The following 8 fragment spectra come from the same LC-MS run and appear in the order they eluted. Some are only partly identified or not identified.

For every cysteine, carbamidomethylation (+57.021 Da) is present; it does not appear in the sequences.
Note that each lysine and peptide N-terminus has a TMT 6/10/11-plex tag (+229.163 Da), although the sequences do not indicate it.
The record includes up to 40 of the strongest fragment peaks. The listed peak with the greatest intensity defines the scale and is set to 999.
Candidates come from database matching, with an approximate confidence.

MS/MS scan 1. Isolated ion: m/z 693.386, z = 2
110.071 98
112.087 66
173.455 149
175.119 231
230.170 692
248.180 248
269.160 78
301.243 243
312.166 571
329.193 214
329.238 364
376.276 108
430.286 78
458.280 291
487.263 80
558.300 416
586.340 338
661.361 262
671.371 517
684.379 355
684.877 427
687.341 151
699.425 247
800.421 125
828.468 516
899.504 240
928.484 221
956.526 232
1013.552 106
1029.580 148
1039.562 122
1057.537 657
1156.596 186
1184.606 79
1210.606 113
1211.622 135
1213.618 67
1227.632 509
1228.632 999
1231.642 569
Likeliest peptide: VEQIEAGTPGR (very high, 99%)
Elemental formula: C56[13C]4H101N16[15N]O20 | Protein match: Thioredoxin reductase 1, cytoplasmic (TXNRD1, Q16881) | Order taken from the database: P9-G10
Peak labels: 112.087 (imm. R-NH3), 175.119 (y1), 230.170 (whole tag), 301.243 (a1), 312.166 (y3-NH3), 329.193 (y3), 329.238 (b1), 430.286 (a2), 458.280 (b2), 487.263 (y5), 558.300 (y6), 586.340 (b3), 684.379 (precursor-H2O²⁺), 684.877 (precursor-H2O²⁺ 13C), 687.341 (y7), 699.425 (b4), 800.421 (y8), 828.468 (b5), 899.504 (b6), 928.484 (y9), 956.526 (b7), 1039.562 (b8-H2O), 1057.537 (y10)

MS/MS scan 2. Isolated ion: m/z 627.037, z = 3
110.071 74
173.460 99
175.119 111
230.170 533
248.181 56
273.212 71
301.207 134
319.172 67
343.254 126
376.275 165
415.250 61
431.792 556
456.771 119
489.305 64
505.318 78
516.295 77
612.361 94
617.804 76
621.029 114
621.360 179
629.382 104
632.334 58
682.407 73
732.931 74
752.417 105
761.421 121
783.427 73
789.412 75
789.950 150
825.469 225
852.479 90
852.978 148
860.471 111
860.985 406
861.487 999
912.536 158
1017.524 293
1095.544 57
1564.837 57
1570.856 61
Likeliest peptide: ANTLCIDKEK (very high, 99%)
Elemental formula: C73[13C]12H146N17[15N]3O24S | Protein match: Tektin-5 (TEKT5, Q96M29) | Order taken from the database: none
Peak labels: 230.170 (whole tag), 273.212 (a1), 301.207 (b1), 376.275 (y1), 415.250 (b2), 431.792 (y3²⁺), 489.305 (y4²⁺), 505.318 (y2), 516.295 (b3), 612.361 (b4-NH3), 621.029 (precursor-H2O³⁺), 621.360 (precursor-NH3³⁺), 629.382 (b4), 682.407 (y7²⁺), 732.931 (y8²⁺), 752.417 (b9²⁺), 761.421 (a5), 789.412 (b5), 789.950 (y9²⁺), 1017.524 (b7)

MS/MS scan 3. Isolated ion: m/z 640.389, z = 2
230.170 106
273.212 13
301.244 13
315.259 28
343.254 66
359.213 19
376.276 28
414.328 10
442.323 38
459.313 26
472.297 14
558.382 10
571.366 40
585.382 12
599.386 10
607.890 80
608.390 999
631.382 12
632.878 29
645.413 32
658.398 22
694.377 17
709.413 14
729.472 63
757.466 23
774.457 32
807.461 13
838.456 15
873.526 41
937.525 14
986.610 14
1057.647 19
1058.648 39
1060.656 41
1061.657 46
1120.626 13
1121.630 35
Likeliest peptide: LVESVM[Oxidation]K (very high, 99%)
Elemental formula: C51[13C]8H104N10[15N]2O16S | Protein match: A-kinase anchor protein 4 (AKAP4, Q5JQC9) | Order taken from the database: none
Peak labels: 230.170 (whole tag), 315.259 (a1), 343.254 (b1), 376.276 (y1), 414.328 (a2), 442.323 (b2), 459.313 (y2-CH4SO), 558.382 (y3-CH4SO), 571.366 (b3), 608.390 (precursor-CH4SO²⁺), 631.382 (precursor-H2O²⁺), 645.413 (y4-CH4SO), 658.398 (b4), 709.413 (y4), 729.472 (a5), 757.466 (b5), 774.457 (y5-CH4SO), 838.456 (y5), 873.526 (y6-CH4SO), 937.525 (y6)

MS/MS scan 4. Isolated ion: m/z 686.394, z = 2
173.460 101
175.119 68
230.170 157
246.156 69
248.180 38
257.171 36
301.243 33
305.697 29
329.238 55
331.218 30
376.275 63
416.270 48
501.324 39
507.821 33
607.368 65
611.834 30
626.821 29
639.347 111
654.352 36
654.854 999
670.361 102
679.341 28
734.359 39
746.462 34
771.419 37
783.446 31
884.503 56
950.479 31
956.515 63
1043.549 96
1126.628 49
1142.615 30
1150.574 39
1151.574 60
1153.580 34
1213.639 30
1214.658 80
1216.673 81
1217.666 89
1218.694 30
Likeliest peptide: VSPNSGLLEAR (very high, 99%)
Elemental formula: C56[13C]4H103N16[15N]O19 | Protein match: Deleted in lung and esophageal cancer protein 1 (DLEC1, Q9Y238) | Order taken from the database: P3-G6, L8-E9
Peak labels: 175.119 (y1), 230.170 (whole tag), 246.156 (y2), 301.243 (a1), 329.238 (b1), 416.270 (b2), 771.419 (b6), 884.503 (b7), 956.515 (y9), 1043.549 (y10), 1126.628 (b9)

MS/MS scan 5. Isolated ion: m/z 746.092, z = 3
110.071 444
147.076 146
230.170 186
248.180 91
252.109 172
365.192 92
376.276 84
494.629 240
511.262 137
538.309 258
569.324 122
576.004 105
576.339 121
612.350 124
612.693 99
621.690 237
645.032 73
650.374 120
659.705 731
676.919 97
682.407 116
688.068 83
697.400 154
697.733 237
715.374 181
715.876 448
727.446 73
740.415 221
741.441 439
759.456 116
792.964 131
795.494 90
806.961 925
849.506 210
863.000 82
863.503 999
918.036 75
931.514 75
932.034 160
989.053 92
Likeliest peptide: TTHLIAKEEMIHNLQ (very high, 99%)
Elemental formula: C93[13C]8H168N24[15N]2O28S | Protein match: 26S proteasome non-ATPase regulatory subunit 12 (PSMD12, O00232) | Order taken from the database: T1-H3, A6-E8
Peak labels: 110.071 (imm. H), 147.076 (y1), 230.170 (whole tag), 252.109 (int. HN), 365.192 (int. IHN), 511.262 (y4), 569.324 (b3), 676.919 (b8²⁺), 682.407 (b4), 740.415 (precursor-NH3³⁺), 741.441 (b9²⁺), 795.494 (b5), 806.961 (b10²⁺), 863.503 (b11²⁺), 932.034 (b12²⁺), 989.053 (b13²⁺)

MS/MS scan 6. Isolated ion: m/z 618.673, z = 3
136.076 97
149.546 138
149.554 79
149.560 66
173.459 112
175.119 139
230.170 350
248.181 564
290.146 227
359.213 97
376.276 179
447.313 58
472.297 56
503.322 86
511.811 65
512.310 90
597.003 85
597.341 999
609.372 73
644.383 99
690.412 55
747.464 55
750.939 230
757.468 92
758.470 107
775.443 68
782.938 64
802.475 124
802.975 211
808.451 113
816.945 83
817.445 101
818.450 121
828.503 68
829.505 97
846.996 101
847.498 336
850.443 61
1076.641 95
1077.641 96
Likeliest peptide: M[Oxidation]AVMAMVIKDDR (very low, 25%); else MAVMAM[Oxidation]VIKDDR (very low, 20%); else MAVM[Oxidation]AMVIKDDR (very low, 15%)
Localization is not certain.
Peak labels for the first candidate: 175.119 (y1), 230.170 (whole tag), 290.146 (y2), 597.341 (precursor-CH4SO³⁺), 782.938 (b10²⁺)

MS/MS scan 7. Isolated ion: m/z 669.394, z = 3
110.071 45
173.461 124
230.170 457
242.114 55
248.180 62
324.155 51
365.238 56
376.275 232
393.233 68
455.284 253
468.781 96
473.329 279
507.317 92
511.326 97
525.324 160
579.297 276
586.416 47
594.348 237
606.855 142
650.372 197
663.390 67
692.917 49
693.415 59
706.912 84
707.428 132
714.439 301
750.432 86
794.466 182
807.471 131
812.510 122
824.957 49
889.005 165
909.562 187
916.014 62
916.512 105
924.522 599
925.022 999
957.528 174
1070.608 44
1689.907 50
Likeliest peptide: YADKIYSISMK (very high, 99%)
Elemental formula: C84[13C]12H155N16[15N]3O24S | Protein match: Glutamate carboxypeptidase 2 (FOLH1, Q04609) | Order taken from the database: A2-D3
Peak labels: 230.170 (whole tag), 365.238 (a1), 376.275 (y1), 393.233 (b1), 468.781 (b4²⁺), 507.317 (y2), 525.324 (b5²⁺), 579.297 (b3), 594.348 (y3), 606.855 (b6²⁺), 650.372 (b7²⁺), 663.390 (precursor-H2O³⁺), 706.912 (b8²⁺), 707.428 (y4), 714.439 (y8²⁺), 750.432 (b9²⁺), 794.466 (y5), 807.471 (y10²⁺), 957.528 (y6), 1070.608 (y7)

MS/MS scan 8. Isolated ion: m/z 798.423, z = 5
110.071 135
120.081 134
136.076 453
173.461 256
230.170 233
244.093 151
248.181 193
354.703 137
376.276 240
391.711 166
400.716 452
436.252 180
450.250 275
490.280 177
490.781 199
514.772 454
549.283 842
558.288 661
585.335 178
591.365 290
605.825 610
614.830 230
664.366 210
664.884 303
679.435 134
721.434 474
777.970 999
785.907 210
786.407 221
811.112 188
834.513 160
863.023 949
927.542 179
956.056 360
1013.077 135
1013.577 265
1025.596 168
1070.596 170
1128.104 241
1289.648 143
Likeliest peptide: FAHTNVESLVNEYDDNGEGIILFRPSHLTNK (very high, 99%)
Elemental formula: C172[13C]8H277N45[15N]2O55 | Protein match: Protein disulfide-isomerase A3 (PDIA3, P30101) | Order taken from the database: F1-H3, T4-N5, N11-E12, F23-R24, P25-L28, T29-N30
Peak labels: 110.071 (imm. H), 120.081 (imm. F), 136.076 (imm. Y), 230.170 (whole tag), 244.093 (int. NE), 376.276 (y1), 391.711 (b5-H2O²⁺), 400.716 (b5²⁺), 450.250 (b6²⁺), 514.772 (b7²⁺), 549.283 (b8-H2O²⁺), 558.288 (b8²⁺), 585.335 (b3), 591.365 (y3), 605.825 (b9-H2O²⁺), 614.830 (b9²⁺), 664.366 (b10²⁺), 664.884 (y9²⁺), 721.434 (y10²⁺), 777.970 (y11²⁺), 785.907 (b12²⁺), 786.407 (b12²⁺ 13C), 834.513 (y12²⁺), 863.023 (y13²⁺), 927.542 (y14²⁺), 956.056 (y15²⁺), 1013.077 (y16²⁺), 1013.577 (y16²⁺ 13C), 1025.596 (y7), 1070.596 (y17²⁺), 1128.104 (y18²⁺)

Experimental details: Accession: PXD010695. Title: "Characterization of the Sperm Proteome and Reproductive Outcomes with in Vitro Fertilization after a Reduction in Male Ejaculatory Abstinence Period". Biological source: Homo sapiens. Recorded for this sample: material: sperm from semen; clinical group: normal. Cleaved with trypsin. MS2 spectra: HCD, acquired on Orbitrap Fusion.